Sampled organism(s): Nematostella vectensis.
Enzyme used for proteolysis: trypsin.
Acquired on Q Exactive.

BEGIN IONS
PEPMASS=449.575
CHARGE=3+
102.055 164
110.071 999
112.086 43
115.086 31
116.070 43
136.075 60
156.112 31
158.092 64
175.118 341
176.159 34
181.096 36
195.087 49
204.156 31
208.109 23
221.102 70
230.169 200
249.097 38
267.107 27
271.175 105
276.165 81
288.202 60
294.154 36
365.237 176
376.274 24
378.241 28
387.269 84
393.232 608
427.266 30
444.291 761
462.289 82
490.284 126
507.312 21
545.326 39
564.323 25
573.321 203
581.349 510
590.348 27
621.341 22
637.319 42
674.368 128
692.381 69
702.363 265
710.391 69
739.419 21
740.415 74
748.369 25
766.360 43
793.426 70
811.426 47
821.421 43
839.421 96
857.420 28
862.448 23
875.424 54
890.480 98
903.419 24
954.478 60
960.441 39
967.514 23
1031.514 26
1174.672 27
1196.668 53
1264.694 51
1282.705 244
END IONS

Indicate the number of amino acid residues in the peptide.
It has 9 residues.

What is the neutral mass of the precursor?
(m/z − 1.00728) × 3 = 1345.703 Da.

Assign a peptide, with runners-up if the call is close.
(+229.16)-YPM(+15.99)EHGVIR (0.99)

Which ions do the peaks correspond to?
102.055 is imm E; 110.071 is imm H; 112.086 is imm R-NH3; 136.075 is imm Y; 158.092 is y1-NH3; 175.118 is y1; 195.087 is HG internal; 230.169 is intact tag; 249.097 is EH-H2O internal; 267.107 is EH internal; 271.175 is y2-NH3; 288.202 is y2; 294.154 is HGV internal; 365.237 is a1; 387.269 is y3; 393.232 is b1; 427.266 is y4-NH3; 444.291 is y4; 462.289 is a2; 490.284 is b2; 564.323 is y5-NH3; 573.321 is b3-CH4SO; 581.349 is y5; 637.319 is b3; 692.381 is y6-H2O; 702.363 is b4-CH4SO; 710.391 is y6; 766.360 is b4; 793.426 is y7-CH4SO; 839.421 is y7-H2O; 857.420 is y7; 875.424 is a5; 890.480 is y8-CH4SO; 903.419 is b5; 954.478 is y8; 960.441 is b6